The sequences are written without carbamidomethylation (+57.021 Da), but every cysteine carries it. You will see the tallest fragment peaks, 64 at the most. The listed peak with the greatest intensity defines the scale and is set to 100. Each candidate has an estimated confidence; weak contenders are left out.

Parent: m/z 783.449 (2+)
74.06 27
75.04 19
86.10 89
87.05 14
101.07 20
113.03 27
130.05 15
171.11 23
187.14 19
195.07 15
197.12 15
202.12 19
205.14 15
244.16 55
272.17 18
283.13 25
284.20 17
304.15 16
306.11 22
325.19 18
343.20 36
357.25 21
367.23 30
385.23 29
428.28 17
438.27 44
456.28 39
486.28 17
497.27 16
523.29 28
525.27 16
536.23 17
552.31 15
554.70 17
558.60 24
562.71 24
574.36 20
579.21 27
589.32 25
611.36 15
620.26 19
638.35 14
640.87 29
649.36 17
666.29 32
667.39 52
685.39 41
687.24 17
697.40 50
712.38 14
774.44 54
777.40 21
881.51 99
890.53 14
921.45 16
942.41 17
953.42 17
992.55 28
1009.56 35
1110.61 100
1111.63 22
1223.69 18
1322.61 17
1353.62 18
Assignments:
244.16: y2
357.25: y3
881.51: y8
1009.56: y9
1110.61: y10
1223.69: y11
640.87: y12++
697.40: y13++
343.20: b4
456.28: b5
685.39: b7
992.55: y9-NH3
325.19: b4-H2O
438.27: b5-H2O
667.39: b7-H2O
428.28: a5
774.44: precursor-H2O++
284.20: internal LGL
525.27: internal PNAIE
638.35: internal PNAIEL
74.06: imm. T
86.10: imm. L/I
Possible identities:
1. ATLGLTQPNAIELPK - confident
PTMs: none
Elemental formula: C70H120N18O22
Theoretical neutral mass: 1564.8825 Da
Intensity explained: 52%
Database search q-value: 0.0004
Source protein: Leucine aminopeptidase 3 (L484_002874, W9RX96)
Location: 61-75
Measured neutral mass: 1564.883 Da
Stretches of unproven order: A1-T2, P8-E12, P14-K15

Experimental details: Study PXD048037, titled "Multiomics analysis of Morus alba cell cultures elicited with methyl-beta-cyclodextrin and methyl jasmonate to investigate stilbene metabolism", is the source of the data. The biological material was derived from Morus alba. The digesting enzyme was trypsin. Acquisition details: instrument 6550 iFunnel Q-TOF LC/MS, fragmentation CID.